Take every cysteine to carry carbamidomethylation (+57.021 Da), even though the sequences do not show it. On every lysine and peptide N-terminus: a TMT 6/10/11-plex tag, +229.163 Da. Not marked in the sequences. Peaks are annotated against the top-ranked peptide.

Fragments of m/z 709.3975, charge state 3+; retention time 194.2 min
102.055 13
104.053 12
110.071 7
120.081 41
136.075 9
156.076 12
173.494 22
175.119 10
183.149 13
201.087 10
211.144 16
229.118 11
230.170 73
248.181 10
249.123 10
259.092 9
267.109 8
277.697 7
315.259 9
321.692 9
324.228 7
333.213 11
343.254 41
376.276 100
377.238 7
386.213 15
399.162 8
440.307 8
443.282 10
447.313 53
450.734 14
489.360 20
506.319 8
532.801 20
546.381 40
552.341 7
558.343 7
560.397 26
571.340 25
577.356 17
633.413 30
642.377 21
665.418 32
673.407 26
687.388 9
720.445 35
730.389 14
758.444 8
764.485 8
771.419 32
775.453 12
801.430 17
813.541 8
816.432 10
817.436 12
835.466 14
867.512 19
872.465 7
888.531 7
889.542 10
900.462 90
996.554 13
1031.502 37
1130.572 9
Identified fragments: 230.170 [tag ion], 343.254 [b1], 665.418 [b4], 835.466 [y7], 156.076 [y1], 315.259 [a1], 440.307 [b2], 764.485 [b5], 399.162 [y3], 267.109 [y2-NH3], 110.071 [immonium H]
Proposed peptide: LPPQVDNAQVPLILDQH, good, 90%
Modifications: only the fixed ones; Chemical formula: C93[13C]4H157N24[15N]O28; Precursor error: -1.3 ppm; Share of listed intensity explained: 18%; Bond coverage: 7 of 16; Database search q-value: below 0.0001; Measured neutral mass: 2125.171 Da; Order not fixed by the main ion series: P3-Q4, D6-V10, P11-L14, D15-Q16
Likely also present: NVQAEEMVEFSSGLK [z=3] - 376.276 [y1], 443.282 [b2], 489.360 [y2], 546.381 [y3], 571.340 [b3], 633.413 [y4], 642.377 [b4], 720.445 [y5], 771.419 [b5], 867.512 [y6], 900.462 [b6], 996.554 [y7], 1031.502 [b7], 1130.572 [b8]

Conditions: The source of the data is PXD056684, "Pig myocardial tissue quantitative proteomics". The origin of the sample is Sus scrofa domesticus. Digestion enzyme: trypsin. Precursors were fragmented using HCD; instrument: Orbitrap Fusion.